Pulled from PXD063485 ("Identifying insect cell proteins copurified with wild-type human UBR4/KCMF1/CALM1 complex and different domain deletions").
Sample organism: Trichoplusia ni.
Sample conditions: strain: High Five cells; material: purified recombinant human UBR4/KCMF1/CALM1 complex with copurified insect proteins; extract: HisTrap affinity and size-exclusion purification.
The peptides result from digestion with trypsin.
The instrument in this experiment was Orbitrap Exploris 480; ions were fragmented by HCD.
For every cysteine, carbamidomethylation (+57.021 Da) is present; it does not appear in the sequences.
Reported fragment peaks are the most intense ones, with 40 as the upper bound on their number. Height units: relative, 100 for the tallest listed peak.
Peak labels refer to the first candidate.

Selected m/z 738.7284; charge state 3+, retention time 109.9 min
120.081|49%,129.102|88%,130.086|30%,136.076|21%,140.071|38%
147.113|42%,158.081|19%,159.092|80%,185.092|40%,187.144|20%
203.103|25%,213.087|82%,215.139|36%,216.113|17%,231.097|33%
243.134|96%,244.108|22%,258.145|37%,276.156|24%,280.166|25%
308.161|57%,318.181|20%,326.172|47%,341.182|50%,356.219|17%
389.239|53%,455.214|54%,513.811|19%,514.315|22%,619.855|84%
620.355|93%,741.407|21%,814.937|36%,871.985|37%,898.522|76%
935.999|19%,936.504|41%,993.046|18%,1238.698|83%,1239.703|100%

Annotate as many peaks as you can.
- y1, 147.113
- y2, 276.156
- y3, 389.239
- y8, 898.522
- y9^2, 513.811
- y11, 1238.698
- y11^2, 619.855
- y13^2, 741.407
- y14^2, 814.937
- y16^2, 935.999
- b2, 231.097
- y1-18, 129.102
- y1-17, 130.086
- y2-18, 258.145
- b2-18, 213.087
- b3-18, 326.172
- b4-18, 455.214
- a2, 203.103
- internal TL-28, 187.144
- internal TL, 215.139
- internal GW-28, 216.113
- internal LE, 243.134
- internal GW, 244.108
- internal LFG, 318.181
- internal PDK, 341.182
- internal LEL, 356.219
- imm(F), 120.081
- imm(W), 159.092
- y9^2 13C, 514.315
- y11^2 13C, 620.355
- y16^2 13C, 936.504
- y11 13C, 1239.703

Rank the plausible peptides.
ETLELFGWPDKPVDVVLEK, probability 99%

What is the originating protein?
LOW QUALITY PROTEIN: gastrula zinc finger protein XlCGF26.1-like (LOC113504723, A0A7E5WQL4), residues 512 to 530; number of other genes with the same peptide: 1.

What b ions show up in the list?
b2.